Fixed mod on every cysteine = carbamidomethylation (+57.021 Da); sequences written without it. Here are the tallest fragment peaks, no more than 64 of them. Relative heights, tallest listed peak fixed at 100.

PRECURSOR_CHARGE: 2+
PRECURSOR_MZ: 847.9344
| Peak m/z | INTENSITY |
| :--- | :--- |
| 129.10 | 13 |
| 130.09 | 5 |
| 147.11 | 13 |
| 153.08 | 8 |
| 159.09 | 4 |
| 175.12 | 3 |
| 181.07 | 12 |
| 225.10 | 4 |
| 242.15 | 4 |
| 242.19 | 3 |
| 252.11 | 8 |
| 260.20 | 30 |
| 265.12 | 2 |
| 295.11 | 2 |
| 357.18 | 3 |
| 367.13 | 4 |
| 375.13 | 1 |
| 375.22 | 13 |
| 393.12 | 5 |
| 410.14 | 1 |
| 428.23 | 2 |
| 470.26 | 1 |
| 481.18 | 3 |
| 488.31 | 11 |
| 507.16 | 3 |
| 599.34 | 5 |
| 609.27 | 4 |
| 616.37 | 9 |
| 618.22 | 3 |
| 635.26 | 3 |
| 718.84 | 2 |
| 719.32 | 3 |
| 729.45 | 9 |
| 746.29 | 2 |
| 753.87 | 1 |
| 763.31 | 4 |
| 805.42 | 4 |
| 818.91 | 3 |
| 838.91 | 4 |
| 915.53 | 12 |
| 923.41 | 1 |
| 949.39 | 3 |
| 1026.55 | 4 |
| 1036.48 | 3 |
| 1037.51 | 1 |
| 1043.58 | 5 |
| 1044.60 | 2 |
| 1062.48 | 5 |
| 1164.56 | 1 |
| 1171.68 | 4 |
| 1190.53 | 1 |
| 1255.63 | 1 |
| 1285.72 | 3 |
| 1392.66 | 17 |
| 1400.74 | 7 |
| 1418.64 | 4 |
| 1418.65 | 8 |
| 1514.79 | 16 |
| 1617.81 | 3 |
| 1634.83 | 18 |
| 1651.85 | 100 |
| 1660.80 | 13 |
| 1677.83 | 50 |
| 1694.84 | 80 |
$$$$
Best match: (carb)-HNDNKQWLQLDLK 0.90
PTMs: carbamylation on the N-terminus
Calculated monoisotopic mass: 1693.8536 Da
Error: +0.4 ppm
Matched intensity: 38%
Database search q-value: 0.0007
Source protein: F5/8 type C domain-containing protein (NEMVEDRAFT_v1g129973, A7SSH2)
Species: Nematostella vectensis
Neutral mass: 1693.854 Da
Identified fragments:
m/z 129.10: y1-H2O
m/z 130.09: y1-NH3
m/z 147.11: y1
m/z 153.08: a1
m/z 159.09: imm W
m/z 181.07: b1
m/z 242.19: y2-H2O
m/z 260.20: y2
m/z 295.11: b2
m/z 357.18: int(QLD)
m/z 375.22: y3
m/z 393.12: b3-NH3
m/z 410.14: b3
m/z 428.23: int(QWL)
m/z 470.26: int(LQLD)
m/z 488.31: y4
m/z 507.16: b4-NH3
m/z 599.34: y5-NH3
m/z 616.37: y5
m/z 635.26: b5-NH3
m/z 729.45: y6
m/z 763.31: b6-NH3
m/z 915.53: y7
m/z 949.39: b7-NH3
m/z 1026.55: y8-NH3
m/z 1043.58: y8
m/z 1062.48: b8-NH3
m/z 1171.68: y9
m/z 1190.53: b9-NH3
m/z 1285.72: y10
m/z 1418.65: b11-NH3
m/z 1514.79: y12

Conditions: Sample organism: Nematostella vectensis. The enzyme used for digestion was trypsin. MS/MS acquired on Q Exactive. Peaks come from MaxQuant's processed lists, in which most multiply charged fragments are given as 1+.